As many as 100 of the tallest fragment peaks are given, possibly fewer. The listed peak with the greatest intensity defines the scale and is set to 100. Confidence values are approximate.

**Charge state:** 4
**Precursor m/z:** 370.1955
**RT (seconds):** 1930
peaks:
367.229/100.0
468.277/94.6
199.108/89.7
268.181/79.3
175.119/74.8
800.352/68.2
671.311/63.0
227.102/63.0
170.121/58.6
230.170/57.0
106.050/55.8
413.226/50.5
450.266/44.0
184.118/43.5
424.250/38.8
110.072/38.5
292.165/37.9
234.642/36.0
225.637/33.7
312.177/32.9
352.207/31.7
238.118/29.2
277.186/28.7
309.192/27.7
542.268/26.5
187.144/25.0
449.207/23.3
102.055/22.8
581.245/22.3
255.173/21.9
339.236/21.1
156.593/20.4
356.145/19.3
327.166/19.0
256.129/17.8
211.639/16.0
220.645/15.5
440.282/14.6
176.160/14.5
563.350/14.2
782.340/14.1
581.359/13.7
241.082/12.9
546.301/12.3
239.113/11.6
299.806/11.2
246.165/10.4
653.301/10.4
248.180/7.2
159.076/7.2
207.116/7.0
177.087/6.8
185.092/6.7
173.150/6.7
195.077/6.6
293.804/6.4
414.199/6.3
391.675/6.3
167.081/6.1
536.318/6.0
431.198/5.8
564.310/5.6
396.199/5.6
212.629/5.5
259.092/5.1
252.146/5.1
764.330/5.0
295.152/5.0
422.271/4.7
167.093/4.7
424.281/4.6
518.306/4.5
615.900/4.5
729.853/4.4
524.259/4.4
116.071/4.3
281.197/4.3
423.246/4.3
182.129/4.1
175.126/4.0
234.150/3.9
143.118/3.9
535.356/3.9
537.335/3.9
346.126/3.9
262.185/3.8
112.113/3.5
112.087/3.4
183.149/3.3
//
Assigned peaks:
102.055 → imm(E)
110.072 → imm(H)
112.087 → imm(R-NH3)
156.593 → y2++
175.119 → y1+
184.118 → b1++
199.108 → internal PE-CO
207.116 → y3++
225.637 → b2-H2O++
227.102 → internal PE
230.170 → whole tag
234.642 → b2++
239.113 → internal TH
241.082 → internal EE-H2O
259.092 → internal EE
295.152 → y2-NH3+
299.806 → y7+++
312.177 → y2+
339.236 → a1+
356.145 → internal PEE
367.229 → b1+
391.675 → y6-H2O++
396.199 → y3-NH3+
413.226 → y3+
440.282 → a2+
449.207 → y7++
450.266 → b2-H2O+
468.277 → b2+
524.259 → y4-H2O+
542.268 → y4+
563.350 → b3-H2O+
581.359 → b3+
653.301 → y5-H2O+
671.311 → y5+
782.340 → y6-H2O+
800.352 → y6+
Best hit: (tmt)-HTIPEEETHR
Assignment confidence: 99%
Modified residues: a TMT 6/10/11-plex tag on the N-terminus
Molecular formula: C60[13C]4H101N18[15N]O21
Precursor mass error: +0.3 ppm
Explained intensity: 61%
Cleavages seen: 9 of 9
Organism: Mus musculus
Order taken from the database: none

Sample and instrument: Material from Mus musculus was analysed. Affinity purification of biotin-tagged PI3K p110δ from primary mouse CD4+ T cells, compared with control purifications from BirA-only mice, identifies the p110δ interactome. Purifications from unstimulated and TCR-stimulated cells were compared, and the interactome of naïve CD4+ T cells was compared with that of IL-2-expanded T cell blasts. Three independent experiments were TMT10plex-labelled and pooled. The sample: material: CD4+ T cell blasts; extract: streptavidin affinity purification; mixed: p110δ-AviTag vs control pull-down, unstimulated vs TCR-stimulated. Proteins were proteolysed with trypsin. MS2 spectra: HCD, acquired on Q Exactive Plus.